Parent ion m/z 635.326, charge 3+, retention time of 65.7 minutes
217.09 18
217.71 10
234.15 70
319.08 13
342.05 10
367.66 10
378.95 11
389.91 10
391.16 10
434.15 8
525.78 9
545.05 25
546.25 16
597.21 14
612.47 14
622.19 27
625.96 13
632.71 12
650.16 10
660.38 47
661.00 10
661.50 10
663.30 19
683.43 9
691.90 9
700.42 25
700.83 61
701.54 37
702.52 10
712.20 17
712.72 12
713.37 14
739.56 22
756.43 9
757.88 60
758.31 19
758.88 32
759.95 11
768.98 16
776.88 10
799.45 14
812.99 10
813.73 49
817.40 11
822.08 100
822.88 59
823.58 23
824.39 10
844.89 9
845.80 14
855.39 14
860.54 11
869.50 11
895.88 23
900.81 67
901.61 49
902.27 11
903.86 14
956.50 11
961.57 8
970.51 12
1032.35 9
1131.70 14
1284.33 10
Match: NFQDGVRQDALDLISGR, firm, 99%
Elemental formula: C80H130N26O28
Bond coverage: 8 of 16
Neutral mass: 1902.956 Da
Order not fixed by the main ion series: G5-R7, Q8-A10, D12-I14, S15-R17
Assigned peaks:
319.08 → y3 +SGR
660.38 → y6 +DLI
700.83 → y13++
757.88 → y14++ +D
822.08 → y15++ +Q
895.88 → y16++ +F
817.40 → b7
1131.70 → b10 +QDA
756.43 → y7-NH3
799.45 → b7-H2O
234.15 → a2

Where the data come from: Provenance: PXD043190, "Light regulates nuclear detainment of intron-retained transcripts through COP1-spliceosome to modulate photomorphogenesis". Material from Arabidopsis thaliana was analysed. The sample: genotype: DCS5 overexpression (YFP tag); treatment: immunoprecipitation bait DCS5 (YFP tag). The sample was digested using trypsin. Fragmentation: HCD; instrument: Orbitrap Fusion. Fragment m/z values are accurate only to about 0.5.